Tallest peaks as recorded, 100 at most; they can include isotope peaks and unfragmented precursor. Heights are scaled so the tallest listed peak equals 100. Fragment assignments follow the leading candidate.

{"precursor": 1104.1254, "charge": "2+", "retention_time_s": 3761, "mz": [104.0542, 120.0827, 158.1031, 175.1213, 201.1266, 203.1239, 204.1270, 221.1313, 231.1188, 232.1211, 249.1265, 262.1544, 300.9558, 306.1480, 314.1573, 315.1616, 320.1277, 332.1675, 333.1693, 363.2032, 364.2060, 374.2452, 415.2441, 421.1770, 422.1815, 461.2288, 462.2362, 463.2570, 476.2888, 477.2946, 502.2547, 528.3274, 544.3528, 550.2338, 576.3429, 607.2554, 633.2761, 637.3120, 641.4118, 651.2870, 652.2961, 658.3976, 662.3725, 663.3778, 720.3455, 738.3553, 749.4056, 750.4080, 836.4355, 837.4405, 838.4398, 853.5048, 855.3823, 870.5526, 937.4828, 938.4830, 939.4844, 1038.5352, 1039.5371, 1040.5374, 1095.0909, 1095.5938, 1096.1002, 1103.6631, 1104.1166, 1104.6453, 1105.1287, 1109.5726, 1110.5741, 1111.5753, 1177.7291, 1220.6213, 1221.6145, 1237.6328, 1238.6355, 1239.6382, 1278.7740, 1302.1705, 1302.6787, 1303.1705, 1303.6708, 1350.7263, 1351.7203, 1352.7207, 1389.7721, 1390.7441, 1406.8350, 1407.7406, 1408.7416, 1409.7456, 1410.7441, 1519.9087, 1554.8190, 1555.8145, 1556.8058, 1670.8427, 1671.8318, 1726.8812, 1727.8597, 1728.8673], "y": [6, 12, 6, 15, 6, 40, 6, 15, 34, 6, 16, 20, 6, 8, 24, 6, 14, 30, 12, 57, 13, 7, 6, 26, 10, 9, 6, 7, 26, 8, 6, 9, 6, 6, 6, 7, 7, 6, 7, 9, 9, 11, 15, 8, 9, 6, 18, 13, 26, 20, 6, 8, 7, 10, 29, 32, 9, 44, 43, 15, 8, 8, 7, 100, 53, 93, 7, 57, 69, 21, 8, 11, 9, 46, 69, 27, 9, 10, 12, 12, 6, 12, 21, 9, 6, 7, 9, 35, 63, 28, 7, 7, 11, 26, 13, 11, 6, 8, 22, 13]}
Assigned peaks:
- y3, 374.2452
- b5, 502.2547
- y5, 544.3528
- y6, 658.3976
- y15^2+, 853.5048
- y8, 870.5526
- y11, 1177.7291
- y12, 1278.7740
- y13, 1406.8350
- y14, 1519.9087
Rank 1: TTLADWLQTGHILVNGIQVK
Probability correct: 90%
Could also be: none
Modifications: none; Chemical formula: C100H163N27O29; Precursor mass error: +11.4 ppm; Share of listed intensity explained: 4%; Residues whose order the peaks leave open: T1-D5, G10-I12, L13-V14, G16-I17, Q18-K20
Another precursor seems to contribute: MVTFGDFGLQATTSSWITSR/2 at m/z 1103.05, with y1 175.1213, b2 231.1188, y2 262.1544, b3 332.1675, y3 363.2032, y4 476.2888, b6 651.2870, y5 662.3725, y6 749.4056, y7 836.4355, b8 855.3823, y8 937.4828, y9 1038.5352, y10 1109.5726, y11 1237.6328, y12 1350.7263, y13 1407.7406, y14 1554.8190

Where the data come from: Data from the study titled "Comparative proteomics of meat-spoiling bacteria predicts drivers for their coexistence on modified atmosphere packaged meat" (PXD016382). Sample details: material: bacterial cells; medium: meat simulation medium; time: exponential growth phase. Digestion was done with trypsin. The measurements used Q Exactive HF-X as the mass spectrometer and HCD for fragmentation.